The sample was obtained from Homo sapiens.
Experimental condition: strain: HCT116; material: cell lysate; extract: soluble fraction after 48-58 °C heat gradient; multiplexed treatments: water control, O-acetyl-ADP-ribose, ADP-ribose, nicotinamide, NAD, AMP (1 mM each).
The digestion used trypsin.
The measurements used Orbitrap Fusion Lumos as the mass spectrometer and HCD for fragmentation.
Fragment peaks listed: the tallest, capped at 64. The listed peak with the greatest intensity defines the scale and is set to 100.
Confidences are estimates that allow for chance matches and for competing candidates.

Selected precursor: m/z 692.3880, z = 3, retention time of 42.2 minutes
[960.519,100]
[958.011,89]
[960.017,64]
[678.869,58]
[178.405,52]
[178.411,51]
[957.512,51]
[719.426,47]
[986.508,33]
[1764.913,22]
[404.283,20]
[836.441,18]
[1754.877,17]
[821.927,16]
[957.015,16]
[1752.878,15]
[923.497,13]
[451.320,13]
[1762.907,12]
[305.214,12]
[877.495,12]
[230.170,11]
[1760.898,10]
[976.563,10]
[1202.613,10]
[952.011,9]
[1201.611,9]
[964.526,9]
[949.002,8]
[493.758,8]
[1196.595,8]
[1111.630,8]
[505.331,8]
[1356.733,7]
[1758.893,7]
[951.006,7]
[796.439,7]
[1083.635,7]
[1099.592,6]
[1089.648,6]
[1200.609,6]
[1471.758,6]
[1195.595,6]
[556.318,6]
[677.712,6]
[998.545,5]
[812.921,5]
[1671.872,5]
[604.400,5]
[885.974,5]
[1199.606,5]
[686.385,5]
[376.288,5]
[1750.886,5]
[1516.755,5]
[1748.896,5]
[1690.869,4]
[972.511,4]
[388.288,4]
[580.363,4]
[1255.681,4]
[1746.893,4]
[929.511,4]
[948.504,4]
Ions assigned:
451.320 y1
580.363 y2
986.508 y6
493.758 y6++
1099.592 y7
1255.681 y9
1356.733 y10
678.869 y10++
1471.758 y11
1671.872 y13
836.441 y13++
404.283 b1
505.331 b2
604.400 b3
719.426 b4
877.495 b6
976.563 b7
1089.648 b8
376.288 a1
686.385 prec-H2O+++
305.214 tag ion
Candidate: (tmtpro)-VTVDTGVIPASEEK(tmtpro) plus a sodium ion in place of a proton (+21.982 Da), site not determined
Probability correct: 90%
Protein: Eukaryotic translation initiation factor 5B (EIF5B, O60841); Protein positions: 285-298